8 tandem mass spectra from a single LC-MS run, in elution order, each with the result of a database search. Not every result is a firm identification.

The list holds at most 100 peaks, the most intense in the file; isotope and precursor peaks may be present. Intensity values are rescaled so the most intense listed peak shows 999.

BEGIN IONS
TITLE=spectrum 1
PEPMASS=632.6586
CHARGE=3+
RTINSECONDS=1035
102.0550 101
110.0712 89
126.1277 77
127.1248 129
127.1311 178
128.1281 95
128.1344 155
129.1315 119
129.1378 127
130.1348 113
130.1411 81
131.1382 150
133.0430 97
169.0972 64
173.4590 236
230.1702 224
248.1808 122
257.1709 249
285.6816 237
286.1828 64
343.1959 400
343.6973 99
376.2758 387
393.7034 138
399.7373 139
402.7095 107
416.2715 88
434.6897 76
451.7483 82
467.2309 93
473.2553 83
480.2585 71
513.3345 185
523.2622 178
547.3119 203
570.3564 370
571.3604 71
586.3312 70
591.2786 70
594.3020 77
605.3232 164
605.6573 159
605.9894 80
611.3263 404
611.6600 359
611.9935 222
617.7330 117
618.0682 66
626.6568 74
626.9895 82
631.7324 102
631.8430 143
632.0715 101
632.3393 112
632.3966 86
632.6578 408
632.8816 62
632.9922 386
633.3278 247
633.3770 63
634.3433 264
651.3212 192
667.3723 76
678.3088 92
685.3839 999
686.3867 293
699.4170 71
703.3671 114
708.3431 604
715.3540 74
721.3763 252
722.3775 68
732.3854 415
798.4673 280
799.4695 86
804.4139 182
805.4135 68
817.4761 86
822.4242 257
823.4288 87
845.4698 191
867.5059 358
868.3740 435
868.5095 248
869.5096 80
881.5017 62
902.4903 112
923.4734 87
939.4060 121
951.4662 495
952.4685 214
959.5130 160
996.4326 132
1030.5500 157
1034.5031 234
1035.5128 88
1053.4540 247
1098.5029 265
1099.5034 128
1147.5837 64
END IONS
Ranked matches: unknown

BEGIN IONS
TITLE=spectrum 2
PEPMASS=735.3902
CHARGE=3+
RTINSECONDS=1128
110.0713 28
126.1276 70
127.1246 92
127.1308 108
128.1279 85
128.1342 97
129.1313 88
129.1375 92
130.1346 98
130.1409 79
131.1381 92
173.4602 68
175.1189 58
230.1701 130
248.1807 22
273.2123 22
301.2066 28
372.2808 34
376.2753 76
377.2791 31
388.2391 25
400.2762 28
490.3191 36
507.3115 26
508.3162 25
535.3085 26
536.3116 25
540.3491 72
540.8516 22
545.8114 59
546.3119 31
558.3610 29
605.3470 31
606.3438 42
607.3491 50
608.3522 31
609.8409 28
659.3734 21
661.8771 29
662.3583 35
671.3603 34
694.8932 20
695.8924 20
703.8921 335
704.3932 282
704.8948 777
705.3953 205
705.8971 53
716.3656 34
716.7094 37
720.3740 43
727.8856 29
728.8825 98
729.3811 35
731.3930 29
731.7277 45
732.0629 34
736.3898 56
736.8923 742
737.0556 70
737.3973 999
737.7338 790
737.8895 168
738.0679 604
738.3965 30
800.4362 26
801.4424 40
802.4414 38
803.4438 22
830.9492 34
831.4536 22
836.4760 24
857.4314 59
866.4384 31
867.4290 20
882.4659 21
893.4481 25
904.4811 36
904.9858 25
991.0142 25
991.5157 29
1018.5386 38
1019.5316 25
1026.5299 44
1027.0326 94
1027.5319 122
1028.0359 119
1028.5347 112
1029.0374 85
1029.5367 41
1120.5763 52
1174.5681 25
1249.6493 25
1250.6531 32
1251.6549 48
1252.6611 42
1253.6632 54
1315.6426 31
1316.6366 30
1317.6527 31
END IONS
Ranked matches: none found

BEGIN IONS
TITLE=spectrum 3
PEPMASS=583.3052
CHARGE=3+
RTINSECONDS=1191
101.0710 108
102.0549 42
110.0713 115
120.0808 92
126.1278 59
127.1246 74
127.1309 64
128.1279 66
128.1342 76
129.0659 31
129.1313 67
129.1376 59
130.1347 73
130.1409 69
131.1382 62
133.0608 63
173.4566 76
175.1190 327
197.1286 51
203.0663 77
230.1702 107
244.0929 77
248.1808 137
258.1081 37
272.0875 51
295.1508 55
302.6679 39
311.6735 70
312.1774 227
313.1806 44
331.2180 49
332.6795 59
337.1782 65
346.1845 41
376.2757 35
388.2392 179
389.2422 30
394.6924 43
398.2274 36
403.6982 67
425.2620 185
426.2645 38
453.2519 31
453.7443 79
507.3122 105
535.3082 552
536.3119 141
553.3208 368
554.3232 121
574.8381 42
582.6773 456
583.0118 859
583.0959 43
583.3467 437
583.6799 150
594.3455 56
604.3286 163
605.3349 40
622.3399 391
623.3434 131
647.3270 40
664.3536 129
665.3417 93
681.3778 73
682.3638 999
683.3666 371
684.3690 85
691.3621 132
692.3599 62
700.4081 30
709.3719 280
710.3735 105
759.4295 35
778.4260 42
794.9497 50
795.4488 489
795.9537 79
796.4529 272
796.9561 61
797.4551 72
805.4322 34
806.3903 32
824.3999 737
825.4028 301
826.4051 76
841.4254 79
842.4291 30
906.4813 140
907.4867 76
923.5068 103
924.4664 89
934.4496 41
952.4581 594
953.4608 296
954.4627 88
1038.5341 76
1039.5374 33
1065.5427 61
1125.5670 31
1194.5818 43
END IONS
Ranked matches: none found

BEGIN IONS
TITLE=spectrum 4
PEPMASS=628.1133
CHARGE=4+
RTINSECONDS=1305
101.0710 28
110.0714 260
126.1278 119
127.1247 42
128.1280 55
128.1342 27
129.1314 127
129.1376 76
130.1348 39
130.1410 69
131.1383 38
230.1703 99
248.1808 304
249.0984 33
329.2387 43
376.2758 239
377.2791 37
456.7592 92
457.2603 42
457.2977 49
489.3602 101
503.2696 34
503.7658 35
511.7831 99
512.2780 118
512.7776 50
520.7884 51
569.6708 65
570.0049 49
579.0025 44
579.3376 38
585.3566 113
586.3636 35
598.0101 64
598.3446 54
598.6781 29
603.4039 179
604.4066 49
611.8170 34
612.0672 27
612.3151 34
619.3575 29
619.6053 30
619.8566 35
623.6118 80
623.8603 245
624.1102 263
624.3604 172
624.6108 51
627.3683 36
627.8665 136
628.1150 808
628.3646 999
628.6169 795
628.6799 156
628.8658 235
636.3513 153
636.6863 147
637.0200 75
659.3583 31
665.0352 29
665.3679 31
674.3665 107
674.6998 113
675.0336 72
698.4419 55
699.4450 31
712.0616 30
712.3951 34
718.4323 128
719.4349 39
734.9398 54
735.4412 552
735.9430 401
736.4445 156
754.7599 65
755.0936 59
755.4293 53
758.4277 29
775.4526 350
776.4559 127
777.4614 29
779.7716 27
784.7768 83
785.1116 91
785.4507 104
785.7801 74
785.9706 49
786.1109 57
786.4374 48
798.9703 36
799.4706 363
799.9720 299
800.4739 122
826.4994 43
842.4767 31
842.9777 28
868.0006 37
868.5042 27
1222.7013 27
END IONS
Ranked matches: unknown

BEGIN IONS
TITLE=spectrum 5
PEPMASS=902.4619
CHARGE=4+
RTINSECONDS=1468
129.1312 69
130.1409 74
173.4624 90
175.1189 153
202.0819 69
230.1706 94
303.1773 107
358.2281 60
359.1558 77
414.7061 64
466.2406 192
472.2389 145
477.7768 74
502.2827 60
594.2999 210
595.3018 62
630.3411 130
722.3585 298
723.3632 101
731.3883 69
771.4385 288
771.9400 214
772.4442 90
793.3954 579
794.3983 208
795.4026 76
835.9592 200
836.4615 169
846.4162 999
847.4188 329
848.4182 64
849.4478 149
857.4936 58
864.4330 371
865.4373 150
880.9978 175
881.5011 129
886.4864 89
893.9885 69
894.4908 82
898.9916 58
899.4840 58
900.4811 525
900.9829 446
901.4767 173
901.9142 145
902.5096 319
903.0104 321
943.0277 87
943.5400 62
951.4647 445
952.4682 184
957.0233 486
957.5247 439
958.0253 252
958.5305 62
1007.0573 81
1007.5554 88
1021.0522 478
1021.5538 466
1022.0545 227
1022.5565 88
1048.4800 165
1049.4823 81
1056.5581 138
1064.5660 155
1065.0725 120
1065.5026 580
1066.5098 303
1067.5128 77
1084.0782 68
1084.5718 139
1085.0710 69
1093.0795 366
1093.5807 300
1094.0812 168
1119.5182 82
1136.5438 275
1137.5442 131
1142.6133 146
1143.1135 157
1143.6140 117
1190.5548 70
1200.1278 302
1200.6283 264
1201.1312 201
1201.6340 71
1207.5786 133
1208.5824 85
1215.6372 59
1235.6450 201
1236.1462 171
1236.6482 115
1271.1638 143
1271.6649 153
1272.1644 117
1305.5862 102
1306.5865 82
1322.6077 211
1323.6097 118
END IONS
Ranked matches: unknown

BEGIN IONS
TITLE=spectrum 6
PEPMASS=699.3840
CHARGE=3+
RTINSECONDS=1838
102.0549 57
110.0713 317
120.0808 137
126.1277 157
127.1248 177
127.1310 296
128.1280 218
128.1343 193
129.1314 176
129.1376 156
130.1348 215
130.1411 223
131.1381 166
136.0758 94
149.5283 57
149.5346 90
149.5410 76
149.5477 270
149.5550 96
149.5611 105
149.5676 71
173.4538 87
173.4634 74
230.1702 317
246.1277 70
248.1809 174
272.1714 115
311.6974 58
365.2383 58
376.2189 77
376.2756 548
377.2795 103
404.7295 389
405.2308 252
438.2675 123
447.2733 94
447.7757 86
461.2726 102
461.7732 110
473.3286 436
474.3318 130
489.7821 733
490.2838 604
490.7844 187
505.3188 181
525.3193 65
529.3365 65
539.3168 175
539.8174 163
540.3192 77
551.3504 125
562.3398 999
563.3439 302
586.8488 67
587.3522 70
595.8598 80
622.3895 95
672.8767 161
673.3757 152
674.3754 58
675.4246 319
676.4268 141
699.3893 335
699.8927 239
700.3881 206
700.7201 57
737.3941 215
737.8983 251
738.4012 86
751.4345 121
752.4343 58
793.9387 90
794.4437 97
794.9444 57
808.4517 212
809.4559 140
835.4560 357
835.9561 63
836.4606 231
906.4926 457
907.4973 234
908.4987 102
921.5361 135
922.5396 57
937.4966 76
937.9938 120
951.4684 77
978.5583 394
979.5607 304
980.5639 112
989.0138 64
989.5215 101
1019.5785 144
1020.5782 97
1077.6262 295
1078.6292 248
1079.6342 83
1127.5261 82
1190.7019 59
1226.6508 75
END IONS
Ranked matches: no reliable match

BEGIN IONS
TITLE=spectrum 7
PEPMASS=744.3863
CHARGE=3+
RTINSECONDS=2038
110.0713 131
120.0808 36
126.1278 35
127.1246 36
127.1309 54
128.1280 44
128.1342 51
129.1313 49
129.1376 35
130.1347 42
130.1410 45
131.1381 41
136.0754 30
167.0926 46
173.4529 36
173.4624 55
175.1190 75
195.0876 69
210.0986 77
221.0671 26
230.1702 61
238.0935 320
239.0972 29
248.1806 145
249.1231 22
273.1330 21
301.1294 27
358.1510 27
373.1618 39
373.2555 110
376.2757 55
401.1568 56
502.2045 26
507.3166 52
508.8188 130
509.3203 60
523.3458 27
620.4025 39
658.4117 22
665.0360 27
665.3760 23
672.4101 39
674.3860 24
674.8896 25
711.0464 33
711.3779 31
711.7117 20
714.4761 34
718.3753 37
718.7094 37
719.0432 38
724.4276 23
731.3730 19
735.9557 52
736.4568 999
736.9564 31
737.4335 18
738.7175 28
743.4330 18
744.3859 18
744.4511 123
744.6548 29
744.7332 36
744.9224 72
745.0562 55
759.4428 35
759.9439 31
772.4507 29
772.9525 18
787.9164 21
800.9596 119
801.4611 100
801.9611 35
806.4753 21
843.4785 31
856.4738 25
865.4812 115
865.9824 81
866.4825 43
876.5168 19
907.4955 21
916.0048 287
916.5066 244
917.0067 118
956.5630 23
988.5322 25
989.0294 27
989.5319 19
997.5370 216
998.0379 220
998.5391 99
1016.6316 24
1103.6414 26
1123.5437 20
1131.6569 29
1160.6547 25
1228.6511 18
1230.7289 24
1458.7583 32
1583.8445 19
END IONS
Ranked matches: unidentified

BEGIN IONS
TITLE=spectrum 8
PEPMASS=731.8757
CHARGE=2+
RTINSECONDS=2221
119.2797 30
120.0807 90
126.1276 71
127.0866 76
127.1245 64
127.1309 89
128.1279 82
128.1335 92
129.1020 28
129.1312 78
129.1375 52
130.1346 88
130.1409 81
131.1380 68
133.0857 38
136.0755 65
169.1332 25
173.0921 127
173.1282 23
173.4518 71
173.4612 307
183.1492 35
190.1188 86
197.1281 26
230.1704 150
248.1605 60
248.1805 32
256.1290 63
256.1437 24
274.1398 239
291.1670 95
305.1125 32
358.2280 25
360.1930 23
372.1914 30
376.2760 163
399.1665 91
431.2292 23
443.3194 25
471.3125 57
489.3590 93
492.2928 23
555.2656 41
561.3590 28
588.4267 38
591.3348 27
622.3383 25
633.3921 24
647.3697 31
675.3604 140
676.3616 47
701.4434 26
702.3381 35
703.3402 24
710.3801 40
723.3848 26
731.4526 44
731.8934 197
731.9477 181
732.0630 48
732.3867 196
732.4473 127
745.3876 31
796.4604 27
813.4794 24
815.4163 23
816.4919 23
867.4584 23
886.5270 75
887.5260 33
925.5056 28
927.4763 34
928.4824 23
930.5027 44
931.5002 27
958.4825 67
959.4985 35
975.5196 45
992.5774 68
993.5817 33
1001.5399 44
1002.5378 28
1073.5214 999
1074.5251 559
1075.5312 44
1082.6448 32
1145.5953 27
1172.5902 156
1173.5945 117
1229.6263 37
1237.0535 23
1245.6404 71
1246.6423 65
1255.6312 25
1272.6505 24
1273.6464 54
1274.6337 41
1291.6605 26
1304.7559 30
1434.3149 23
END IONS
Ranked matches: none found

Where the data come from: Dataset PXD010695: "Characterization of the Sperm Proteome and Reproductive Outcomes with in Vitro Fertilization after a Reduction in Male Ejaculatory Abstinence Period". The sample analysed here came from Homo sapiens. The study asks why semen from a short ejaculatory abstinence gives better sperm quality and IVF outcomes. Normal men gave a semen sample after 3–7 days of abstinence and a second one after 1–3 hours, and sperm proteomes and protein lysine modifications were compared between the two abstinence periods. Sample conditions: material: sperm from semen; clinical group: normal. Proteins were subjected to digestion with trypsin. Instrument and fragmentation method: Orbitrap Fusion, HCD.